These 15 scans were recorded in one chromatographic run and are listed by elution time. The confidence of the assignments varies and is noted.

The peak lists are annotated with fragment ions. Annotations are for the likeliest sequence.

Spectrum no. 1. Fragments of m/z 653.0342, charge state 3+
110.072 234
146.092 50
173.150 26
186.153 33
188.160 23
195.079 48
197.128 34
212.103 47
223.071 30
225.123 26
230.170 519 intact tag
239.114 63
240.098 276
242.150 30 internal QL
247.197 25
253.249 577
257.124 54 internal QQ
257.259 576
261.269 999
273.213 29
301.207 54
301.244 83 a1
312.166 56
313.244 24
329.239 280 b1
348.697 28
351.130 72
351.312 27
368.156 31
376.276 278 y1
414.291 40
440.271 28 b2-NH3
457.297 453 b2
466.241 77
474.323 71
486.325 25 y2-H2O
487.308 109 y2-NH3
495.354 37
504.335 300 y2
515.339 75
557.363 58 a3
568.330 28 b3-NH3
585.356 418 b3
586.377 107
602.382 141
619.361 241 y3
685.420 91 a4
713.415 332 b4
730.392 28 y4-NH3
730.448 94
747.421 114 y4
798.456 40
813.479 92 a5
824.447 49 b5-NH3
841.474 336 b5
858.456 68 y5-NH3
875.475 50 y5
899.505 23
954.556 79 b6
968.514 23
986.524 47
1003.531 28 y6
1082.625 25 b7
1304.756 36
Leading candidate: (tmt)-VQQQQLQQQDQK(tmt)
Match confidence: 99%
Close rivals: n/a
Modifications: a TMT 6/10/11-plex tag on the N-terminus and a TMT 6/10/11-plex tag on K12
Cleavages seen: 11 of 11
Protein match: PB1 domain-containing protein (KIW84_066001, A0A9D5A842)

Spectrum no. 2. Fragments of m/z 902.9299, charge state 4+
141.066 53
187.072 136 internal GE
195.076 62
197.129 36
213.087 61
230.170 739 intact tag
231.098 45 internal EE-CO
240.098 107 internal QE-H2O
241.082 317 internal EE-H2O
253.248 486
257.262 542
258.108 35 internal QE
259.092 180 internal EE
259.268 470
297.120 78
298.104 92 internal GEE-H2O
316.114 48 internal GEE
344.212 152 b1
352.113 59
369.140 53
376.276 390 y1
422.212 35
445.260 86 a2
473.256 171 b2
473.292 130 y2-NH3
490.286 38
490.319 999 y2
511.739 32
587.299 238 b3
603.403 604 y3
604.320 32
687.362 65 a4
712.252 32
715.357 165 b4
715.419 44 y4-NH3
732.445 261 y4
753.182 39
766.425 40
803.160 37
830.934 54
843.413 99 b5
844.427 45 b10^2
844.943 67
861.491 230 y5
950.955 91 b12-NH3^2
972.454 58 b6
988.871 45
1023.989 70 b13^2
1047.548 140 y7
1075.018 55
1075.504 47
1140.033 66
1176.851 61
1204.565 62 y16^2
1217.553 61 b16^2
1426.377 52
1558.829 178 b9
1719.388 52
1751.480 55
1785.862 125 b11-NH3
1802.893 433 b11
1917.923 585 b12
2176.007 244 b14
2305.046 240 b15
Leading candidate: (tmt)-NENQQEQTK(tmt)EDDEEEEQGEEEINK(tmt)
Match confidence: 99%
Close rivals: n/a
Modifications: a TMT 6/10/11-plex tag on the N-terminus, a TMT 6/10/11-plex tag on K9 and a TMT 6/10/11-plex tag on K24
Cleavages seen: 21 of 23
Protein match: Cupin type-1 domain-containing protein (KIW84_056125, A0A9D5AGJ1)

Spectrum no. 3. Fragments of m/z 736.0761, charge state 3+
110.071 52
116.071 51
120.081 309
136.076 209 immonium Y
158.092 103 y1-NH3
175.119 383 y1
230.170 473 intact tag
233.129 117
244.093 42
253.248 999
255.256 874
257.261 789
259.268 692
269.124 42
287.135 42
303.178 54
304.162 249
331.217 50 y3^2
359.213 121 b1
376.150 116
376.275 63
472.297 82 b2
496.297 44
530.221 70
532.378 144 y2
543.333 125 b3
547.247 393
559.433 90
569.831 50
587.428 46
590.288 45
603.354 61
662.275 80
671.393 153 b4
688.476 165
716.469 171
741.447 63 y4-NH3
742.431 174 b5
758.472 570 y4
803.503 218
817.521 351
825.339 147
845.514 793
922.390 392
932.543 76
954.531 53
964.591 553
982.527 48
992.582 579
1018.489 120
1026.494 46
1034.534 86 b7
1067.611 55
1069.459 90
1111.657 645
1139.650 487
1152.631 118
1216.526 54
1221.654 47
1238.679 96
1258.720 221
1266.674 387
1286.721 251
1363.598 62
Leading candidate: (tmt)-ELAQAYEVLSDPEK(tmt)R
Match confidence: 99%
Close rivals: n/a
Modifications: a TMT 6/10/11-plex tag on the N-terminus and a TMT 6/10/11-plex tag on K14
Cleavages seen: 10 of 14
Protein match: Uncharacterized protein (KIW84_057286, A0A9D4X372)
Probably co-isolated: (tmt)-K(tmt)EEFFFPYDNEER (3+), giving y2 304.162 | y4 547.247 | y5 662.275 | b2 716.469 | y6 825.339 | b3 845.514 | y7 922.390 | b4 992.582 | y8 1069.459 | b5 1139.650 | y9 1216.526 | b6 1286.721 | y10 1363.598

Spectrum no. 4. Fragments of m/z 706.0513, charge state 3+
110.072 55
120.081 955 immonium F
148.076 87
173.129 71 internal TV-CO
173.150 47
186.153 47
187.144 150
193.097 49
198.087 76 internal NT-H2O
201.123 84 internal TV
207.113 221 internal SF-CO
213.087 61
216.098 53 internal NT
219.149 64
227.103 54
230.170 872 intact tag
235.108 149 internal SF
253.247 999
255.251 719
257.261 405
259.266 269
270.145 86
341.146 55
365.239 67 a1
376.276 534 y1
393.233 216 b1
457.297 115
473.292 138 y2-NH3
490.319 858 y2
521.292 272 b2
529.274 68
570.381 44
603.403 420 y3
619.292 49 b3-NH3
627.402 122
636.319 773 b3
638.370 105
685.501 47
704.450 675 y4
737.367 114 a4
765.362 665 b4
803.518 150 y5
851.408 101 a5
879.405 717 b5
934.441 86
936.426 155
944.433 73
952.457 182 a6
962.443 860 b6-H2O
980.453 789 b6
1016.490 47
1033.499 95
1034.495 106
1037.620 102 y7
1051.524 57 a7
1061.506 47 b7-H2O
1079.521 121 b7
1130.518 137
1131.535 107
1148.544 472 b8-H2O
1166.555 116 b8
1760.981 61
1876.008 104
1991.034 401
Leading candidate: (tmt)-YQDENTVSFVTLNK(tmt)
Match confidence: 99%
Close rivals: n/a
Modifications: a TMT 6/10/11-plex tag on the N-terminus and a TMT 6/10/11-plex tag on K14
Cleavages seen: 13 of 13

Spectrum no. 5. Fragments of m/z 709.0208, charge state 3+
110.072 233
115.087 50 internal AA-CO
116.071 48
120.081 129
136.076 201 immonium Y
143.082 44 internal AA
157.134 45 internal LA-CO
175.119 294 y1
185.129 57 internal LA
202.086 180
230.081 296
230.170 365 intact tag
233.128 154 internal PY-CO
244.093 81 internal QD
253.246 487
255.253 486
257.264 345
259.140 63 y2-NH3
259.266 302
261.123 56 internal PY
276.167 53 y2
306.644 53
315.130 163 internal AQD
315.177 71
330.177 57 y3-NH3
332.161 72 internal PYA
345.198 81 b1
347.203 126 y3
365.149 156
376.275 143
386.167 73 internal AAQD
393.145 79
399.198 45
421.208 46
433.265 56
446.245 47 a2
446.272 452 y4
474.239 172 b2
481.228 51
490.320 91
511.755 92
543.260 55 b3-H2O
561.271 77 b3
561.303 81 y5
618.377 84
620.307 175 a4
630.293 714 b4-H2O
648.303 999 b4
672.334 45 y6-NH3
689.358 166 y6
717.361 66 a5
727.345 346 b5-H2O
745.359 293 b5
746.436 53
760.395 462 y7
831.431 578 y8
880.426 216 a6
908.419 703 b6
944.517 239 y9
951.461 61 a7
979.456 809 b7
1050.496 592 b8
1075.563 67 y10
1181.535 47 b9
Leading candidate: (tmt)-DESSPYAAMLAAQDVATR
Match confidence: 99%
Close rivals: n/a
Modifications: a TMT 6/10/11-plex tag on the N-terminus
Cleavages seen: 17 of 17

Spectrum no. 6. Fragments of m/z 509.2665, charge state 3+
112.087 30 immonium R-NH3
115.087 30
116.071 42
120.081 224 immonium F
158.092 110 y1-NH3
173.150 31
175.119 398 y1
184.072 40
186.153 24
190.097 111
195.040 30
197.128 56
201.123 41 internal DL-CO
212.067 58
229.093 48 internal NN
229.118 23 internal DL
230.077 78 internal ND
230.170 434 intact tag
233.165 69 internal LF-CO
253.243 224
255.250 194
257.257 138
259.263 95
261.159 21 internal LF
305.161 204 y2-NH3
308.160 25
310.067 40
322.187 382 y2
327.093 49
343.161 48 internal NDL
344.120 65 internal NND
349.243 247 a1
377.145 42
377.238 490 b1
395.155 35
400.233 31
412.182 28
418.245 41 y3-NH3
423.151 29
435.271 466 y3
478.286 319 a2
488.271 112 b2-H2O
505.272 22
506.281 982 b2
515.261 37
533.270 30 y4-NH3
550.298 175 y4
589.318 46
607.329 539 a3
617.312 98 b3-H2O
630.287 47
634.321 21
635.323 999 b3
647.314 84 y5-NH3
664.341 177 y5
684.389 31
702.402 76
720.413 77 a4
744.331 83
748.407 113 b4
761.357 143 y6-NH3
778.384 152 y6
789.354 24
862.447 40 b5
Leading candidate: (tmt)-FEELNNDLFR
Match confidence: 99%
Close rivals: n/a
Modifications: a TMT 6/10/11-plex tag on the N-terminus
Cleavages seen: 9 of 9

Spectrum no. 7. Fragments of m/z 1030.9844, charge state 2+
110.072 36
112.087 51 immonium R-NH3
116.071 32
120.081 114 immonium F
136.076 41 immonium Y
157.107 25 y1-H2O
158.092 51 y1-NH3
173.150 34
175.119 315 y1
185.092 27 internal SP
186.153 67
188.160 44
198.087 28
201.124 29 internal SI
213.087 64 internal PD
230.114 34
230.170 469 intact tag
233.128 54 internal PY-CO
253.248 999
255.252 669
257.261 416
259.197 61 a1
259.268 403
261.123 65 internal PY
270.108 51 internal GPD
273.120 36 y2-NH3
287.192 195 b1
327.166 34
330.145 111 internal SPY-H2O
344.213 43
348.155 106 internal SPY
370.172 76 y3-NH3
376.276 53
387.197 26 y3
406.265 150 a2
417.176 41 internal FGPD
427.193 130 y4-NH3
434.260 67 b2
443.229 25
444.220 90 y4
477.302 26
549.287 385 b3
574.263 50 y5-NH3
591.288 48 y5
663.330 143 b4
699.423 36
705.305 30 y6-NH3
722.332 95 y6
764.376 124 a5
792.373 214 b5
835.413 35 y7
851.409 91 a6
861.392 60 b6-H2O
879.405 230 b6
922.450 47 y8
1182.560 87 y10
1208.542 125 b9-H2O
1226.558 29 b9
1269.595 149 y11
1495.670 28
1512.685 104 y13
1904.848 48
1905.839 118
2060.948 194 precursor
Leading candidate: (tmt)-GFDNESPYSIMFGPDR
Match confidence: 99%
Close rivals: n/a
Modifications: a TMT 6/10/11-plex tag on the N-terminus
Cleavages seen: 13 of 15
Protein match: Calnexin homolog (KIW84_051818, A0A9D4WNC7)

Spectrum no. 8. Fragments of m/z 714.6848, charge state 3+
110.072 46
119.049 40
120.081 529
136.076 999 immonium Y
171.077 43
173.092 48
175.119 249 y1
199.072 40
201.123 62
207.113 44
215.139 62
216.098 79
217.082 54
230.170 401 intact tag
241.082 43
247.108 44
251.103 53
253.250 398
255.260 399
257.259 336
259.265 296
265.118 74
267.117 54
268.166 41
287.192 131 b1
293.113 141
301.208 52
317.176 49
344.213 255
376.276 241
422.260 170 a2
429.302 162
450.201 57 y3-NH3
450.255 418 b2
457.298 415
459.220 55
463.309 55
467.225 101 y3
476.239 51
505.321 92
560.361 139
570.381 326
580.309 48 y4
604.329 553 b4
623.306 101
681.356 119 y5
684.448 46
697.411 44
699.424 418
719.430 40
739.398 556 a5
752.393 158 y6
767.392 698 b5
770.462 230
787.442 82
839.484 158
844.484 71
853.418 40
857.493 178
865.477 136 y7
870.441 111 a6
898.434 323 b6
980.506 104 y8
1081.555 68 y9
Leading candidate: (tmt)-GYPGYMYTDLATIYER
Match confidence: 99%
Close rivals: n/a
Modifications: a TMT 6/10/11-plex tag on the N-terminus
Cleavages seen: 13 of 15

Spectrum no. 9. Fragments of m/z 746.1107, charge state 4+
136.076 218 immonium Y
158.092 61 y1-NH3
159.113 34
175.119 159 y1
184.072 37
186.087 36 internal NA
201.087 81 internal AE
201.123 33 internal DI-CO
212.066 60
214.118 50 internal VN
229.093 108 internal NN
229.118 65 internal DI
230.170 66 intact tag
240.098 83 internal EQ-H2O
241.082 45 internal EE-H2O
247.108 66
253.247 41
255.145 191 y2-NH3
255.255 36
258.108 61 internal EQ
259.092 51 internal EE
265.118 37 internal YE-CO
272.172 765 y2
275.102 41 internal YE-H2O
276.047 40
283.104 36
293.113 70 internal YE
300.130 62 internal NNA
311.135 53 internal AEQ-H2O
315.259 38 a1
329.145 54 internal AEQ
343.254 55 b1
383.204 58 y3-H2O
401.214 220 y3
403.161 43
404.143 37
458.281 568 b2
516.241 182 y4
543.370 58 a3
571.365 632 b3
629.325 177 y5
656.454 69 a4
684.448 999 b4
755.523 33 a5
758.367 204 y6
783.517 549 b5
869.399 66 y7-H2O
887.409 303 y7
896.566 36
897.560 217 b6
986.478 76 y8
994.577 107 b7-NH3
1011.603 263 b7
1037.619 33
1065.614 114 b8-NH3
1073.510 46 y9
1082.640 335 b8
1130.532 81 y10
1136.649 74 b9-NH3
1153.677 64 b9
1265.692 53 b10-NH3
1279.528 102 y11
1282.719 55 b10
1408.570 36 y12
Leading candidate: [+229.1629]-IDILVNNAAEQYEC[+45.9877]GSVEEIDEPR
Match confidence: 90%
Close rivals: n/a
Protein match: NADPH-dependent aldehyde reductase 1 (KIW84_030484, A0A9D4XPH4)

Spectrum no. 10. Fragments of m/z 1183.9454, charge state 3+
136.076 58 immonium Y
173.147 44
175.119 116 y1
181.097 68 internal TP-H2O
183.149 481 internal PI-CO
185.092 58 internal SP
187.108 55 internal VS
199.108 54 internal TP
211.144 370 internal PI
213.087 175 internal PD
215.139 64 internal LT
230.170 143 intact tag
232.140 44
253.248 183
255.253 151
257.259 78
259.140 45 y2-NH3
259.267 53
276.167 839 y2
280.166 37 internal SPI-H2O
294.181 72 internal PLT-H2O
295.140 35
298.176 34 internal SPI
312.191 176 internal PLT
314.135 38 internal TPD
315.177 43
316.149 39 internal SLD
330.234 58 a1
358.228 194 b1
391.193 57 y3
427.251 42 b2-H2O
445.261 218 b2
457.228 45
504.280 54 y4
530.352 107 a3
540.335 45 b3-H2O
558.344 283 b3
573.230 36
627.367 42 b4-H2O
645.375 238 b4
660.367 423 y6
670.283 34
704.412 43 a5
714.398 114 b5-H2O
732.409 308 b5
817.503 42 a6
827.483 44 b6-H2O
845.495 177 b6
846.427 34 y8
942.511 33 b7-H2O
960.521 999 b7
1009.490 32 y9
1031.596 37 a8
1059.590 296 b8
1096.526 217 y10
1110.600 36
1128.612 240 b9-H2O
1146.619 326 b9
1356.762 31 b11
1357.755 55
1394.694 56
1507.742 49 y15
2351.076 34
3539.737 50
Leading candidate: (tmt)-QSISSLDVSPIPLTPDYGGPTVSYADGVLDTR
Match confidence: 99%
Close rivals: n/a
Modifications: a TMT 6/10/11-plex tag on the N-terminus
Cleavages seen: 19 of 31

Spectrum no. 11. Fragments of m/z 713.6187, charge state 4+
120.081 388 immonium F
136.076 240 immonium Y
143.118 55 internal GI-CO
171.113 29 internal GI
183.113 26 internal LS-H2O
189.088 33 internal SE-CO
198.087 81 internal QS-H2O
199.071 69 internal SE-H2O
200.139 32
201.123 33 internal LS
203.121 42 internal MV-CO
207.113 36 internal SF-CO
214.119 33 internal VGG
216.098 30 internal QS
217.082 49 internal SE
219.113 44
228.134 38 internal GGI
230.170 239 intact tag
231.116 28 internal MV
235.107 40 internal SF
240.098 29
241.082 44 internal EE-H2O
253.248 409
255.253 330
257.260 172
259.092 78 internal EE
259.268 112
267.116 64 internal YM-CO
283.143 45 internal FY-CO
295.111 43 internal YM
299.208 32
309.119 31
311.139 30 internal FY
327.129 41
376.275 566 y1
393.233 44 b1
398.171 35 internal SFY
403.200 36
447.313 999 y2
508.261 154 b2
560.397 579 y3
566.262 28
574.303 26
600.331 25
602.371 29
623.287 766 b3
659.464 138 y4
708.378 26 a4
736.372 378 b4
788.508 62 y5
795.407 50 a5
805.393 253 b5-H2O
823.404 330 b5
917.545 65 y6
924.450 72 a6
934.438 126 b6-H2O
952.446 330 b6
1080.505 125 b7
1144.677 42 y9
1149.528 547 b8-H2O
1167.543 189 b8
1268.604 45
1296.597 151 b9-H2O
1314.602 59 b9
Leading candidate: (tmt)-YDDLSEQSFYMVGGIEEVIAK(tmt)
Match confidence: 99%
Close rivals: n/a
Modifications: a TMT 6/10/11-plex tag on the N-terminus and a TMT 6/10/11-plex tag on K21
Cleavages seen: 16 of 20

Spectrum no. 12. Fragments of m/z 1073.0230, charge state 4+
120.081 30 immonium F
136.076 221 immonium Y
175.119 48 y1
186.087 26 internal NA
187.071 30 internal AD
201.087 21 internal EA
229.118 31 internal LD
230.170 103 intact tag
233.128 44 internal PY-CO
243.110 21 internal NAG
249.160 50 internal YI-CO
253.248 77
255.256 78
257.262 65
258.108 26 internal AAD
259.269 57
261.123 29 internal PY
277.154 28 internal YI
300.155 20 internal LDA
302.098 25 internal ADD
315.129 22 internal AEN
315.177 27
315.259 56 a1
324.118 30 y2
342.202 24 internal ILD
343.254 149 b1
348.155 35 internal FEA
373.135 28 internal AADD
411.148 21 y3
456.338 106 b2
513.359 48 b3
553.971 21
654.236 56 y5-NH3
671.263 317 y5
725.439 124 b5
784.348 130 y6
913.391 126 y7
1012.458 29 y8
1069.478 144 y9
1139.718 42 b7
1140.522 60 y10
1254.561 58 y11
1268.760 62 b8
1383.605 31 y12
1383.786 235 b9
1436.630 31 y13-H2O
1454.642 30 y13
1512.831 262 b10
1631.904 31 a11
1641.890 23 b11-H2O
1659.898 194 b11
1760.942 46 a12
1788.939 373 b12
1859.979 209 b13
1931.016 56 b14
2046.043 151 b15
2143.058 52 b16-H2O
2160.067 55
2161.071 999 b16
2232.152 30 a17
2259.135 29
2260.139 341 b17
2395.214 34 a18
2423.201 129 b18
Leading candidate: [+229.1629]-LIGPDGK[+229.1629]EDEFEAADDVYILDAAENAGVELPYSC[+45.9877]R
Match confidence: 90%
Close rivals: n/a
Protein match: Ferredoxin (KIW84_074410, A0A9D4VU09)

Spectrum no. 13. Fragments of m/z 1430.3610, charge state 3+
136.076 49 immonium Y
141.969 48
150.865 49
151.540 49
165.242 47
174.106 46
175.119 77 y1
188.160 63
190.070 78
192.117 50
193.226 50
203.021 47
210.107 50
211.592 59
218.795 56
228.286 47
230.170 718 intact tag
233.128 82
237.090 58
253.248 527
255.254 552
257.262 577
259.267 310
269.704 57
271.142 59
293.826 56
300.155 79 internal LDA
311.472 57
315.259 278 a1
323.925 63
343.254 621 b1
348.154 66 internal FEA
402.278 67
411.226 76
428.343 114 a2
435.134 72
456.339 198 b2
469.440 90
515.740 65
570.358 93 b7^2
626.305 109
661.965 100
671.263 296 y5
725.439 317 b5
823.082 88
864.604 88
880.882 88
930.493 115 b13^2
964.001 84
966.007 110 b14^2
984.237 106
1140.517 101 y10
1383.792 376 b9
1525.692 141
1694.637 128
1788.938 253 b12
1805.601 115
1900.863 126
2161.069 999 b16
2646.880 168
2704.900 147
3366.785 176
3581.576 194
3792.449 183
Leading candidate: [+229.1629]-LIGPDGK[+229.1629]EDEFEAADDVYILDAAENAGVELPYSC[+45.9877]R
Match confidence: 90%
Close rivals: n/a
Protein match: Ferredoxin (KIW84_074410, A0A9D4VU09)

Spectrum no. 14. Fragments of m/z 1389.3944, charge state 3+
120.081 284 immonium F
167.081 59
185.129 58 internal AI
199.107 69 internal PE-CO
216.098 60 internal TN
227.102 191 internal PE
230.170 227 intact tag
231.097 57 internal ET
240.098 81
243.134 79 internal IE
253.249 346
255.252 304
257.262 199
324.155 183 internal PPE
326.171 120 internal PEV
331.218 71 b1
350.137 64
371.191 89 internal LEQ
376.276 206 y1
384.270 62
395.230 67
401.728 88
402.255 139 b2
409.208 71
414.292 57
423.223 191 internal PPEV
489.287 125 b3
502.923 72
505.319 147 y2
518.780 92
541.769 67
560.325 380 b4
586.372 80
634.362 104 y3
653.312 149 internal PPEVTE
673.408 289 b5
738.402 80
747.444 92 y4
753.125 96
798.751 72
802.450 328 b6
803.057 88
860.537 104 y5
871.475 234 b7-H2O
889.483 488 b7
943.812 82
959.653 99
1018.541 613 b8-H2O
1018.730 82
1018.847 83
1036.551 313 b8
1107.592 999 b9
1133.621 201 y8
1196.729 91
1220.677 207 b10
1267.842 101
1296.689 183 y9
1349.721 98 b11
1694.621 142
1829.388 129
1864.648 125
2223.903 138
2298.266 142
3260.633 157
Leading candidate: (tmt)-TASAIESFALEQLETNVAPPEVTELYSADILEEK(tmt)
Match confidence: 99%
Close rivals: n/a
Modifications: a TMT 6/10/11-plex tag on the N-terminus and a TMT 6/10/11-plex tag on K34
Cleavages seen: 18 of 33
Protein match: protein disulfide-isomerase (KIW84_020884, A0A9D4Y8K6)

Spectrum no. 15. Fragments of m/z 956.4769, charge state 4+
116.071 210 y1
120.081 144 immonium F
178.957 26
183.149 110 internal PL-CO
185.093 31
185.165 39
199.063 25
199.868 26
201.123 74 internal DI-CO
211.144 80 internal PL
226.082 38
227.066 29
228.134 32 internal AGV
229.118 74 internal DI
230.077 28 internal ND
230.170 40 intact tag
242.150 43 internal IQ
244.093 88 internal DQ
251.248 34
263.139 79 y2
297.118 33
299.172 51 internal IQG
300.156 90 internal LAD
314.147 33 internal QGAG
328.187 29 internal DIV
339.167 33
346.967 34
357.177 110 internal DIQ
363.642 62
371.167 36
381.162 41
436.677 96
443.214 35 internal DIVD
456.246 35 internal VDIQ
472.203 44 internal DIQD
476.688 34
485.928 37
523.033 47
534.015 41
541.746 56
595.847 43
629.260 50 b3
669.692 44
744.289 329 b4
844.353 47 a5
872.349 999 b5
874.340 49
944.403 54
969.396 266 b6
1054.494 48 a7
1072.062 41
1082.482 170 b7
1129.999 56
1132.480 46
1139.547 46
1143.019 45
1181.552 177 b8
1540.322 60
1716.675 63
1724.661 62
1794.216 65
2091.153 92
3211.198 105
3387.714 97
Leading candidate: [+229.1629]-C[+45.9877]YSDQPLVIQGAGAGNDTTAAGVLADIVDIQDLFP
Match confidence: 60%
Close rivals: anything else (confidence 40%)

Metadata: Sample species: Lathyrus oleraceus subsp. oleraceus. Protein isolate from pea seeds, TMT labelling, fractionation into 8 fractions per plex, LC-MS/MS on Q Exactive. Sample conditions: material: seed protein isolate. The sample was digested using trypsin. MS/MS acquired on Q Exactive.